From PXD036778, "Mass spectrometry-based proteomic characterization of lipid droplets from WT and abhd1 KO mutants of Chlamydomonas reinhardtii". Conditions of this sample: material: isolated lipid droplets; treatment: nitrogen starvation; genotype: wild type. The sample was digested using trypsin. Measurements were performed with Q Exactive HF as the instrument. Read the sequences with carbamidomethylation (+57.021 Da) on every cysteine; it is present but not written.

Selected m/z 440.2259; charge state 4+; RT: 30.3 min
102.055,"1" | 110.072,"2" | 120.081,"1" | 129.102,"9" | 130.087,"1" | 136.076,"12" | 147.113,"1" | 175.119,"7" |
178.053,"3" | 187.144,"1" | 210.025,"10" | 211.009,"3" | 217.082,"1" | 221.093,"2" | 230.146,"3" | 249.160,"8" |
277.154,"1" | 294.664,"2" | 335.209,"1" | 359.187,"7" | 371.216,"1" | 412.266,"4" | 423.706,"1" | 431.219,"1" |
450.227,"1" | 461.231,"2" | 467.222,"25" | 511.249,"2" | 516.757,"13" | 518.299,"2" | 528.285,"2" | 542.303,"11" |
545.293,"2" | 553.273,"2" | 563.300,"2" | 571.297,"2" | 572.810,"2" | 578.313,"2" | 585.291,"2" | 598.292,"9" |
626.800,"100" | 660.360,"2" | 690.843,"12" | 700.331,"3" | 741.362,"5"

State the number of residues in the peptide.
Number of residues: 15.

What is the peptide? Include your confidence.
YITKGYVSEEEAGRR [high, 99%]

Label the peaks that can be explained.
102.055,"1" E immonium | 110.072,"2" n/a | 120.081,"1" n/a | 129.102,"9" n/a | 130.087,"1" y(3)+++ | 136.076,"12" Y immonium | 147.113,"1" n/a | 175.119,"7" y(1) |
178.053,"3" n/a | 187.144,"1" n/a | 210.025,"10" n/a | 211.009,"3" n/a | 217.082,"1" SE internal | 221.093,"2" GY internal | 230.146,"3" y(4)++ | 249.160,"8" a(2) |
277.154,"1" b(2) | 294.664,"2" y(5)++ | 335.209,"1" n/a | 359.187,"7" y(6)++ | 371.216,"1" y(3)-NH3 | 412.266,"4" n/a | 423.706,"1" y(7)++ | 431.219,"1" n/a |
450.227,"1" n/a | 461.231,"2" n/a | 467.222,"25" y(8)++ | 511.249,"2" n/a | 516.757,"13" y(9)++ | 518.299,"2" n/a | 528.285,"2" n/a | 542.303,"11" n/a |
545.293,"2" n/a | 553.273,"2" n/a | 563.300,"2" n/a | 571.297,"2" y(5)-NH3 | 572.810,"2" n/a | 578.313,"2" n/a | 585.291,"2" n/a | 598.292,"9" y(10)++ |
626.800,"100" y(11)++ | 660.360,"2" n/a | 690.843,"12" y(12)++ | 700.331,"3" y(6)-NH3 | 741.362,"5" y(13)++

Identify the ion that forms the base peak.
The ion y(11)++ accounts for m/z 626.800: the last 11 residues (GYVSEEEAGRR), charge 2+.

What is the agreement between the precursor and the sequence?
The computed m/z is 440.2259; the error is therefore 0.0 ppm.